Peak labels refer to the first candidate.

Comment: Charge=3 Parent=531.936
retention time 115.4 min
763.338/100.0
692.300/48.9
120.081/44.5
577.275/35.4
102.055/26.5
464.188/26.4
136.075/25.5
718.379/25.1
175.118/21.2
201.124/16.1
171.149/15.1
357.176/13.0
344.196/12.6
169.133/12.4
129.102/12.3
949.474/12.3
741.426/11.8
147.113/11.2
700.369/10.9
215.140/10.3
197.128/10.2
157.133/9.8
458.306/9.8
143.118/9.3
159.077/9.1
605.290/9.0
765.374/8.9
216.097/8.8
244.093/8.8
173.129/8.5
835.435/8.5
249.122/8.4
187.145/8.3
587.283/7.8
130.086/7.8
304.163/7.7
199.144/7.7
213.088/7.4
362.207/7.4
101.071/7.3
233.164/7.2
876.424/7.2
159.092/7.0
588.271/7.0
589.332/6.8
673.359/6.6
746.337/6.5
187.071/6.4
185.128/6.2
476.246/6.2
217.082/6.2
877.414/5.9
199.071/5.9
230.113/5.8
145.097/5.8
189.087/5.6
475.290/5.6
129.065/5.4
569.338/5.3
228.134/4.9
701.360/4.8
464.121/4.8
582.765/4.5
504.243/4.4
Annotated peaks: 175.118 (y1 +R) | 304.163 (y2 +E) | 464.188 (y3 +C(cam)) | 577.275 (y4 +L) | 692.300 (y5 +D) | 763.338 (y6 +A) | 876.424 (y7 +I) | 215.140 (b2 +IT) | 362.207 (b3 +F) | 475.290 (b4 +I) | 589.332 (b5 +N) | 718.379 (b6 +E) | 197.128 (b2-H2O) | 344.196 (b3-H2O) | 700.369 (b6-H2O) | 187.145 (a2) | 157.133 (int(IA-CO)) | 159.077 (int(AD-CO)) | 185.128 (int(IA)) | 187.071 (int(AD)) | 216.097 (int(NE-CO)) | 228.134 (int(IN)) | 244.093 (int(NE)) | 249.122 (int(TF)) | 357.176 (int(INE)) | 476.246 (int(TFIN)) | 504.243 (int(FINE)) | 102.055 (immonium E) | 120.081 (immonium F)
Leading candidate: ITFINEIADLC(cam)ER [confident, 99%]
Mods: carbamidomethylation on C11 | Bond coverage: 11 of 12

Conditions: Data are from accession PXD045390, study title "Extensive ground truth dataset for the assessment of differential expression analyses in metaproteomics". The peptides come from proteins digested with trypsin. Instrument: Orbitrap Exploris 480 (fragmentation by HCD).